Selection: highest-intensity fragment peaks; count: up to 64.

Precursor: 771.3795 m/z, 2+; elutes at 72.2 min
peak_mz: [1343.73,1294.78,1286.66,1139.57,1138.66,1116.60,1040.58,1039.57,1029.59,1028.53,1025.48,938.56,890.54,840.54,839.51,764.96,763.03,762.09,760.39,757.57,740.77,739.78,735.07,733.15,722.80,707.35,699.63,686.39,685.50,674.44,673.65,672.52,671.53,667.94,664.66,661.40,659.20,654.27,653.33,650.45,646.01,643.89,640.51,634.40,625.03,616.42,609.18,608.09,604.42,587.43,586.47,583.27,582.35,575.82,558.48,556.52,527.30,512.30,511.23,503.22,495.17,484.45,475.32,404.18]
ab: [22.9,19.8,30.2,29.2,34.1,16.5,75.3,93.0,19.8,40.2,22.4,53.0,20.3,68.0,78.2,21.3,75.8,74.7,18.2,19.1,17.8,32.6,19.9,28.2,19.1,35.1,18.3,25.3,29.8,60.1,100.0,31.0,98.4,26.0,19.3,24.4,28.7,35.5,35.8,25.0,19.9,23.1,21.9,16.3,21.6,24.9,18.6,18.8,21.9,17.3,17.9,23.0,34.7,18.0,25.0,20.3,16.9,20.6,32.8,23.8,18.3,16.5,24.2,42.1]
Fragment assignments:
m/z 511.23: y6
m/z 582.35: y7 +A
m/z 653.33: y8 +A
m/z 839.51: y9 +W
m/z 938.56: y10 +V
m/z 1039.57: y11 +T
m/z 1138.66: y12 +V
m/z 707.35: y14^2+ +QM(+15.99)
m/z 404.18: b4
m/z 503.22: b5 +V
m/z 604.42: b6 +T
m/z 475.32: a5
m/z 762.09: prec-H2O^2+
m/z 1040.58: y11 13C
m/z 1139.57: y12 13C
Best candidate: AGQM(+15.99)VTVWAAGAGVAH
Est. probability: 0.99
Monoisotopic mass: 1540.7456 Da
Cleavages seen: 8 of 15
Protein match: Lamin-B2 (LMNB2, Q03252)
Position in protein: 525-540
Organism: Homo sapiens
Residues the ladder does not order: A1-G2, Q3-M4, G11-H16

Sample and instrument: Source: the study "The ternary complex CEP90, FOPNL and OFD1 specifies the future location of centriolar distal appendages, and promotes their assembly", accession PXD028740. Species of origin: Homo sapiens. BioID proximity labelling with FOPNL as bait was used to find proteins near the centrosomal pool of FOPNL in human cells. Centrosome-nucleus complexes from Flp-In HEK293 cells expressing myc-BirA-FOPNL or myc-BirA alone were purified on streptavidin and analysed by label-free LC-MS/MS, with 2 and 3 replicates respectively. Conditions of this sample: strain: HEK293 Flp-In T-REx; material: centrosome-nucleus complexes; extract: streptavidin pull-down (BioID). Protein cleavage by trypsin. Spectra from Orbitrap Fusion, fragmentation method CID. The fragment scans are low resolution (about ±0.5 m/z).